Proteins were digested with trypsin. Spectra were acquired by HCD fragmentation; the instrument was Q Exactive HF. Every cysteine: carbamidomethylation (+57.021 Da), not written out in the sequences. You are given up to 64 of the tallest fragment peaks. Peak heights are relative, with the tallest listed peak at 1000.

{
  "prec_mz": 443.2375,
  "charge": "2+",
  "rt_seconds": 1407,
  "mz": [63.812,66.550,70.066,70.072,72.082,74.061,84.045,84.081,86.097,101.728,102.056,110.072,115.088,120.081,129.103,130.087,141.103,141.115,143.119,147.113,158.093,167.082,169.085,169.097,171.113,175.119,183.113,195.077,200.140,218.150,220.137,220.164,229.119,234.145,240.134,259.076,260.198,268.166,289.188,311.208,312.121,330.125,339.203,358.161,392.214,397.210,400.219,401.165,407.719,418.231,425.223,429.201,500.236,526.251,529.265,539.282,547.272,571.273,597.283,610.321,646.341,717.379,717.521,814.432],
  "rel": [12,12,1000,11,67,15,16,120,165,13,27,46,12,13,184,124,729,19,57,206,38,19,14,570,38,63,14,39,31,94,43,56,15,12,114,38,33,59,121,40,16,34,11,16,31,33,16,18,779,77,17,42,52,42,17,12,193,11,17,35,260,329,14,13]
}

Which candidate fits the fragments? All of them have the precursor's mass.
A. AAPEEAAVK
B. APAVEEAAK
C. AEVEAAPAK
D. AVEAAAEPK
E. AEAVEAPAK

Candidate B: APAVEEAAK. b and y ion matches: 5 for A, 13 for B, 7 for C, 4 for D and 6 for E.

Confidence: 99%
Marked peaks: 70.066 (immonium P), 72.082 (immonium V), 84.045 (immonium E-H2O), 84.081 (immonium K-NH3), 102.056 (immonium E), 129.103 (y1-H2O), 130.087 (y1-NH3), 141.103 (a2), 143.119 (AV-CO internal), 147.113 (y1), 169.097 (b2), 171.113 (AV internal), 200.140 (y2-H2O), 218.150 (y2), 229.119 (VE internal), 240.134 (b3), 268.166 (PAV internal), 289.188 (y3), 311.208 (a4), 339.203 (b4), 358.161 (VEE internal), 397.210 (PAVE internal), 400.219 (y4-H2O), 401.165 (EEAA internal), 407.719 (y8^2+), 418.231 (y4), 429.201 (AVEE internal), 526.251 (PAVEE internal), 529.265 (y5-H2O), 547.272 (y5), 597.283 (b6), 646.341 (y6), 717.379 (y7), 814.432 (y8)